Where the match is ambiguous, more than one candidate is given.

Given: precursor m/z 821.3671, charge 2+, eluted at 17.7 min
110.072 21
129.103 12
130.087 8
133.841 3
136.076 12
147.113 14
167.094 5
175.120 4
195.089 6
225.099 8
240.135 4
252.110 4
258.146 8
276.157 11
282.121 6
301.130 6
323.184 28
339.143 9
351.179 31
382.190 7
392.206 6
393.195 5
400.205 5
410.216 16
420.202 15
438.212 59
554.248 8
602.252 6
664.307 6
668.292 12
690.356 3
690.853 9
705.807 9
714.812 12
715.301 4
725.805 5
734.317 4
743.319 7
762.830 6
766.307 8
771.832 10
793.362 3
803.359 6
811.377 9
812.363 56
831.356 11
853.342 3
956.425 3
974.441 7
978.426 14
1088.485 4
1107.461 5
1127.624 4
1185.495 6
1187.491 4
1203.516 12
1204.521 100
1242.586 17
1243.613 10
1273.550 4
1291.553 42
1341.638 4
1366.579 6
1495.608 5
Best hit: VGGHSPEFYNDYEK (confident, 99%)
PTMs: none; Chemical formula: C74H100N18O25; Matched intensity: 85%; Bond coverage: 13 of 13; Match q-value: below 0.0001; Protein's organism: Nitratidesulfovibrio vulgaris; Measured neutral mass: 1640.720 Da
Ions assigned: 110.07 (Imm-H), 129.10 (a2), 130.09 (y1-NH3), 136.08 (Imm-Y), 147.11 (y1), 167.09 (int GH-CO), 195.09 (int GH), 225.10 (int HS), 252.11 (int GGH), 258.15 (y2-H2O), 276.16 (y2), 282.12 (int GHS), 323.18 (a4), 339.14 (int GGHS), 351.18 (b4), 410.22 (a5), 420.20 (b5-H2O), 438.21 (b5), 554.25 (y4), 664.31 (b7), 668.29 (y5), 705.81 (y11-H2O 2+), 714.81 (y11 2+), 734.32 (y12-H2O 2+), 743.32 (y12 2+), 762.83 (y13-H2O 2+), 766.31 (int PEFYND), 771.83 (y13 2+), 793.36 (b8-H2O), 811.38 (b8), 812.36 (precursor-H2O 2+), 831.36 (y6), 956.43 (b9-H2O), 974.44 (b9), 978.43 (y7), 1088.49 (b10), 1107.46 (y8), 1185.50 (b11-H2O), 1187.49 (y9-NH3), 1203.52 (b11), 1204.52 (y9), 1273.55 (y10-H2O), 1291.55 (y10), 1366.58 (b12), 1495.61 (b13)

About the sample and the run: Organisms in this study: Nitratidesulfovibrio vulgaris str. Hildenborough and Methanococcus maripaludis S2. The sample: material: whole cells; medium: CCMA medium, anaerobic, 37 °C; time: stationary phase. The peptides come from proteins digested with trypsin. Spectra were acquired by HCD fragmentation; the instrument was Orbitrap Exploris 480.